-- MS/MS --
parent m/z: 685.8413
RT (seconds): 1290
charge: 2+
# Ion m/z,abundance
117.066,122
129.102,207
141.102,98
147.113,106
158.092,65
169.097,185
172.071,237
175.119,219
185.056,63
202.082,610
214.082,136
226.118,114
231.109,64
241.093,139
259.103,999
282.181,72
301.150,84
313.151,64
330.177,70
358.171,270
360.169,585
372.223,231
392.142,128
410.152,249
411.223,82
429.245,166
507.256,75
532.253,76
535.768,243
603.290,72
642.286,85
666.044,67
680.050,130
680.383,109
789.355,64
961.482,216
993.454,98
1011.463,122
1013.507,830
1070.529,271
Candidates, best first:
#1 (cam)-SNVPALEAC(cam)PQK 0.55
#2 SNVPALE(cam)AC(cam)PQK 0.35
The doubt is over which residue is modified.
Peaks accounted for, assuming the first:
- 147.113: y1
- 372.223: y3
- 532.253: y4
- 603.290: y5
- 1013.507: y9
- 507.256: y9 2+
- 259.103: b2
- 358.171: b3
- 129.102: y1-H2O
- 241.093: b2-H2O
- 117.066: a1
- 231.109: a2
- 330.177: a3
- 282.181: internal-PAL
- 411.223: internal-PALE
- 642.286: internal-PALEAC(cam)

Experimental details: Sample details: method: data-dependent acquisition. Proteins were digested with trypsin. Acquired with HCD fragmentation.